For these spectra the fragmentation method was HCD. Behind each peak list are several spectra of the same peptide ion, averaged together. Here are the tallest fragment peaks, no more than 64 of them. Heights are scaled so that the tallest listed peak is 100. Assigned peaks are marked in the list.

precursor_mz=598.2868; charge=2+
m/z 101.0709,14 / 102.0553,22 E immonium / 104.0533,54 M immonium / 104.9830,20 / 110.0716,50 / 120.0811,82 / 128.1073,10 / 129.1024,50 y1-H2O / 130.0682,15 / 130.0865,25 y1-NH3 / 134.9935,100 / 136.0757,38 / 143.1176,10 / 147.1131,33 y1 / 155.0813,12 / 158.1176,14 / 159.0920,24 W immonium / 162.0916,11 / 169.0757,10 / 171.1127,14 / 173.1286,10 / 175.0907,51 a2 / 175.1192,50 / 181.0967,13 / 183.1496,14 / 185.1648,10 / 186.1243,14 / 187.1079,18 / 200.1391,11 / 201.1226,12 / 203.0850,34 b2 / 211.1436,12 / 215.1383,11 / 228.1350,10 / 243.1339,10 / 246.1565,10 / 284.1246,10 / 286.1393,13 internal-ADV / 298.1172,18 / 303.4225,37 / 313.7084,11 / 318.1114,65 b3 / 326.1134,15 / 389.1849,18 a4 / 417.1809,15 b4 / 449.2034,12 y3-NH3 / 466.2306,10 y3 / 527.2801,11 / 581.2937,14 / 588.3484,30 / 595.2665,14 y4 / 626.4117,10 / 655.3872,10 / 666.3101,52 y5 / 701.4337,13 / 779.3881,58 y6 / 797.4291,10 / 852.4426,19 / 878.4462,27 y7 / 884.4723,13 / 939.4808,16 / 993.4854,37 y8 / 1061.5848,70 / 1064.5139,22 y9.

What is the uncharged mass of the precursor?
1194.559 Da, where the mass equals 2 times (m/z − 1.00728).

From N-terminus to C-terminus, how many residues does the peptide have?
Length: 10 residues.

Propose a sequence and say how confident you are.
{"MADVIAEW[Trp->Kynurenin]EK": 0.99}